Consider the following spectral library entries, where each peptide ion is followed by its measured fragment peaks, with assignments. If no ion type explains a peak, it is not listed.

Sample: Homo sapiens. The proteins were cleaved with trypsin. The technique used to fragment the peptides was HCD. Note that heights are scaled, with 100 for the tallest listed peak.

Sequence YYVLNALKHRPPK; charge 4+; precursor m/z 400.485
70.07;13 <imm(P)>
72.08;34 <imm(V)>
74.06;16 <y1++>
84.08;7 <imm(K-NH3)>
86.10;45 <imm(L/I)>
87.06;5 <imm(N)>
110.07;4 <imm(H)>
129.10;14 <y1-H2O>
130.09;3 <y1-NH3>
136.08;100 <imm(Y)>
147.11;4 <y1>
158.09;2 <NA-CO internal>
171.11;2 <y3++>
185.13;3 <AL internal>
185.16;9 <VL-CO internal>
186.09;3 <NA internal>
213.16;3 <VL internal>
228.13;4 <LN internal>
235.14;13 <YV-CO internal>
244.17;2 <y2>
263.14;3 <YV internal>
294.17;2 <HR internal>
299.14;11 <a2>
299.17;6 <LNA internal>
317.69;3 <y5++>
327.13;3 <b2>
341.22;5 <y3>
381.74;2 <y6++>
438.28;3 <y7++>
473.80;5 <y8++>
497.32;3 <y4>
522.31;4 <y9-NH3++>
530.82;11 <y9++>
543.30;2 <b9-NH3++>
578.86;3 <y10-NH3++>
587.36;21 <y10++>
634.38;12 <y5>
636.90;5 <y11++>
762.47;4 <y6>
Probability correct: 99%

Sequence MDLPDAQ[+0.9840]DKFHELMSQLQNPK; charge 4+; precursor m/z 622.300
101.07;15 <imm(Q)>
102.06;13 <imm(E)>
104.05;100 <imm(M)>
110.07;15 <imm(H)>
120.08;72 <imm(F)>
129.10;6 <y1-H2O>
130.09;4 <y1-NH3>
147.11;15 <y1>
219.08;24 <a2>
226.16;5 <y2-H2O>
244.17;38 <y2>
247.08;72 <b2>
284.12;7 <PDA internal>
341.18;4 <y3-NH3>
358.21;15 <y3>
360.16;7 <b3>
486.27;15 <y4>
599.35;22 <y5>
709.68;4 <y18+++>
727.41;14 <y6>
814.45;41 <y7>
945.47;19 <y8>
957.97;5 <y16++>
1015.49;6 <y17++>
1058.56;7 <y9>
1064.02;12 <y18++>
Probability correct: 98%